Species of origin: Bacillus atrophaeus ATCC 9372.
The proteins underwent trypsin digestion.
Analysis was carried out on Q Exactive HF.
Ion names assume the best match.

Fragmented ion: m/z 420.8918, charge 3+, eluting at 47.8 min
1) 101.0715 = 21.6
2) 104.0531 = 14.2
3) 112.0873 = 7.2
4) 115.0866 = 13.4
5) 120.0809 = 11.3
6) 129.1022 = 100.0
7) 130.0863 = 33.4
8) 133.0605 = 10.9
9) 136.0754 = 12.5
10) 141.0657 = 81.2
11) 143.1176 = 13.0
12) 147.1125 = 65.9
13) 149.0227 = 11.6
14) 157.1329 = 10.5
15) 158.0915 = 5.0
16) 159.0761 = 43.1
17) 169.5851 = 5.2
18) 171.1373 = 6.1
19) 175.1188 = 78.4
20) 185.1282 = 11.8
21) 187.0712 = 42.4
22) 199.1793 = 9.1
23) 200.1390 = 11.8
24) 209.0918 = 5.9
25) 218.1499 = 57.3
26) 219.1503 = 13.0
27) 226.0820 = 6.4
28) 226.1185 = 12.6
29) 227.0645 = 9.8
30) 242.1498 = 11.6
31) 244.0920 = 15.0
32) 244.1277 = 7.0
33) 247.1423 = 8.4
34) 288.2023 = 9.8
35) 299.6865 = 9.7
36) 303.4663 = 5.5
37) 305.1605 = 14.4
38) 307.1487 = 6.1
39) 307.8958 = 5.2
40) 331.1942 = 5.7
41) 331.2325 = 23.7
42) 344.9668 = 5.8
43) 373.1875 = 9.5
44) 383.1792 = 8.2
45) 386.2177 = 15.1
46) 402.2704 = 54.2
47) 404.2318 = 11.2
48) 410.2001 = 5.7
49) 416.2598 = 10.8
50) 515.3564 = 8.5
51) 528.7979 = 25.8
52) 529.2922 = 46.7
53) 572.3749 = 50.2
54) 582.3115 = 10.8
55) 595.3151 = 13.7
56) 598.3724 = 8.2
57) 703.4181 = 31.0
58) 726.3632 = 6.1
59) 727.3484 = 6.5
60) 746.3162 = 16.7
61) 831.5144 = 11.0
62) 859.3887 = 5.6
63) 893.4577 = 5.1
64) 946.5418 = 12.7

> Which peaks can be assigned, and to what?
147.1125 is y1+ | 218.1499 is y2+ | 331.2325 is y3+ | 402.2704 is y4+ | 515.3564 is y5+ | 572.3749 is y6+ | 703.4181 is y7+ | 831.5144 is y8+ | 416.2598 is y8++ | 946.5418 is y9+ | 595.3151 is y11++ | 187.0712 is b2+ | 746.3162 is b7+ | 859.3887 is b8+ | 129.1022 is y1-H2O+ | 130.0863 is y1-NH3+ | 200.1390 is y2-H2O+ | 528.7979 is y10-H2O++ | 529.2922 is y10-NH3++ | 159.0761 is a2+ | 157.1329 is internal IA-CO | 185.1282 is internal IA | 242.1498 is internal GIA | 244.0920 is internal DQ | 244.1277 is internal DK | 373.1875 is internal MGIA | 101.0715 is Imm-Q | 104.0531 is Imm-M

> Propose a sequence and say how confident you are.
ADQDKMGIALAK (99%)

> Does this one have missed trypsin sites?
After K5; 1 in total.

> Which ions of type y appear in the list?
y1, y2, y3, y4, y5, y6, y7, y8, y9 and y11.

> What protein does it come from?
Elongation factor G (fusA, A0ABN3ZF15), residues 417 to 428.

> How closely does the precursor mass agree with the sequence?
Taking 420.8921 as the calculated m/z, the error equals -0.6 ppm.